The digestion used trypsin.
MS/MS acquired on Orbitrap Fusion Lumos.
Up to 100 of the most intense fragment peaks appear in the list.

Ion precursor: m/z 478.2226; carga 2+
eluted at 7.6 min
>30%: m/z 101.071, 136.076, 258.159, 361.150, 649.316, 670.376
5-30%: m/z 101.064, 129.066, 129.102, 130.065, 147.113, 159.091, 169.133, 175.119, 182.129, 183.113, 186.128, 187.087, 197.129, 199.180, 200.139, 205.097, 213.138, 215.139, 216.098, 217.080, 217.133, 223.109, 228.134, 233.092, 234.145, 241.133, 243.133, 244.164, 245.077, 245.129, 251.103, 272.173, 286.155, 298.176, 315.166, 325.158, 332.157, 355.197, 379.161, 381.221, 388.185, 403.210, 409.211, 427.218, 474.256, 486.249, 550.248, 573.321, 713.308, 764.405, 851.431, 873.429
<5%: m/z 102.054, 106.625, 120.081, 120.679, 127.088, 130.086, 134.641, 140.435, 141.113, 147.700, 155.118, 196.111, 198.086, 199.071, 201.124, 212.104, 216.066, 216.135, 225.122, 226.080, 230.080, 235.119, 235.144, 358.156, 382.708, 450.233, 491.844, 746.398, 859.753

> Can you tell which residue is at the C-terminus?
Arginine (R)

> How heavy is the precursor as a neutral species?
The neutral mass is 954.431 Da, from (m/z − 1.00728) × 2.

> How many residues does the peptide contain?
It has 7 residues.

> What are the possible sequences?
1. ELYM(+15.99)MPR [strong, 95%]

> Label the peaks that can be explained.
a1 (102.054), Imm-Y (136.076), y1 (175.119), a2 (215.139), b2-H2O (225.122), b2 (243.133), y2 (272.173), b3-H2O (388.185), y3 (403.210), y4-CH4SO (486.249), y4 (550.248), y5 (713.308)

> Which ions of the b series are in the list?
b2.

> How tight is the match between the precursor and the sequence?
The calculated m/z equals 478.2224; accordingly, the error equals +0.4 ppm.

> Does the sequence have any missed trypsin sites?
No missed cleavages.

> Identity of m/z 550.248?
Identity of m/z 550.248: y4 - the last 4 residues (MMPR), charge 1+.